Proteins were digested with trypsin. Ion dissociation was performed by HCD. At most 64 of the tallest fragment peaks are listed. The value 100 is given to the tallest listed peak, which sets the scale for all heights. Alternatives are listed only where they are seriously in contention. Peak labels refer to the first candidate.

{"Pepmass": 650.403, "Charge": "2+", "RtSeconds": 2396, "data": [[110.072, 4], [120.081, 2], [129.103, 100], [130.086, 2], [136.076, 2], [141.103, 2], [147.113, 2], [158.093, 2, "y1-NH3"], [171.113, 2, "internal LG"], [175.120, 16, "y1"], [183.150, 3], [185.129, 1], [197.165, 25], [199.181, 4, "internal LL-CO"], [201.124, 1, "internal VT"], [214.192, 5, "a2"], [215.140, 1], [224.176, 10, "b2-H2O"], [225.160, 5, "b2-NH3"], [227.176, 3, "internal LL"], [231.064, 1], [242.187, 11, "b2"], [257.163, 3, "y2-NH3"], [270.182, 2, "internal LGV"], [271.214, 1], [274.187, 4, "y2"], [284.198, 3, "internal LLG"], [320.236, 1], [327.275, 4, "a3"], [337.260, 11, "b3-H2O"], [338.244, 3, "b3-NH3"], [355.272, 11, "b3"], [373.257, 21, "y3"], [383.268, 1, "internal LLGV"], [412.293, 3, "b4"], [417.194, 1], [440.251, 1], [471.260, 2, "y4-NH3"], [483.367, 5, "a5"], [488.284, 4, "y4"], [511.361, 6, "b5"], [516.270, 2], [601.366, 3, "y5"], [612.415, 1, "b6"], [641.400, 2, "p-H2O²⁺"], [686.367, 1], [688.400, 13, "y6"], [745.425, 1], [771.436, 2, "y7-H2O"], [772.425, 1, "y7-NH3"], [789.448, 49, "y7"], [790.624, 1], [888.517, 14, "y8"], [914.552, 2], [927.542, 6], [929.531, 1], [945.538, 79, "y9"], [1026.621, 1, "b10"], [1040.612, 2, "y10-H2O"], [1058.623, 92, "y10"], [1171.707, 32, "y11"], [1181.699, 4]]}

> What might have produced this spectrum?
1. KLLGVTSLDVVR (confidence 99%)

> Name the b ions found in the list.
b2, b3, b4, b5, b6 and b10.

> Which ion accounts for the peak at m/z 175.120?
m/z 175.120 is assigned as y1, that is, the last residue (R), charge 1+.

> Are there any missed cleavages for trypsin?
The count is 1, after K1.